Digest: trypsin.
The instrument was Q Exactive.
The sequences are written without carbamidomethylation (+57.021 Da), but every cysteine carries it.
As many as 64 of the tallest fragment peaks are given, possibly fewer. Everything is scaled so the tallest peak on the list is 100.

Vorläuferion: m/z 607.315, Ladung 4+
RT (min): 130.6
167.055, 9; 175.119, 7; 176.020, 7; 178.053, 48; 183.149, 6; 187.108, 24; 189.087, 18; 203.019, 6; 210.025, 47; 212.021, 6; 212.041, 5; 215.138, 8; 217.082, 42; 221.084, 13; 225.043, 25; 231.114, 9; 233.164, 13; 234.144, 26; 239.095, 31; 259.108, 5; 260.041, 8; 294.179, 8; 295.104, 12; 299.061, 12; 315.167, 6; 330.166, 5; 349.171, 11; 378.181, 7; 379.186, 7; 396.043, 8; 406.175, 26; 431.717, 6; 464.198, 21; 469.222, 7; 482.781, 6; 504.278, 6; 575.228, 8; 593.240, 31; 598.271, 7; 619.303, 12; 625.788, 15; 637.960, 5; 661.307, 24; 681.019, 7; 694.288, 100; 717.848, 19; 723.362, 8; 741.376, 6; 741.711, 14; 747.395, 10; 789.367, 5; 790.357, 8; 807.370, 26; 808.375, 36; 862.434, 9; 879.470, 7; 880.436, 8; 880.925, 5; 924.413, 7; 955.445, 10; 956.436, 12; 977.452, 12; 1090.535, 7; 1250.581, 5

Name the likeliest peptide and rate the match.
SVQAHKDLILACLDDKDESIR [99%]

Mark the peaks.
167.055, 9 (?); 175.119, 7 (y1); 176.020, 7 (?); 178.053, 48 (?); 183.149, 6 (?); 187.108, 24 (b2); 189.087, 18 (?); 203.019, 6 (?); 210.025, 47 (?); 212.021, 6 (?); 212.041, 5 (?); 215.138, 8 (?); 217.082, 42 (?); 221.084, 13 (?); 225.043, 25 (?); 231.114, 9 (?); 233.164, 13 (?); 234.144, 26 (?); 239.095, 31 (?); 259.108, 5 (?); 260.041, 8 (?); 294.179, 8 (?); 295.104, 12 (?); 299.061, 12 (?); 315.167, 6 (b3); 330.166, 5 (?); 349.171, 11 (?); 378.181, 7 (?); 379.186, 7 (?); 396.043, 8 (?); 406.175, 26 (?); 431.717, 6 (y7^2); 464.198, 21 (?); 469.222, 7 (?); 482.781, 6 (?); 504.278, 6 (y4); 575.228, 8 (?); 593.240, 31 (?); 598.271, 7 (?); 619.303, 12 (y5); 625.788, 15 (y10^2); 637.960, 5 (?); 661.307, 24 (y11^2); 681.019, 7 (y17^3); 694.288, 100 (?); 717.848, 19 (y12^2); 723.362, 8 (?); 741.376, 6 (?); 741.711, 14 (?); 747.395, 10 (y6); 789.367, 5 (?); 790.357, 8 (?); 807.370, 26 (?); 808.375, 36 (?); 862.434, 9 (y7); 879.470, 7 (b8); 880.436, 8 (?); 880.925, 5 (?); 924.413, 7 (?); 955.445, 10 (?); 956.436, 12 (?); 977.452, 12 (y8); 1090.535, 7 (y9); 1250.581, 5 (y10)

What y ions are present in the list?
y1, y4, y5, y6, y7, y8, y9, y10, y11, y12 and y17.

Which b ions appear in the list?
b2, b3 and b8.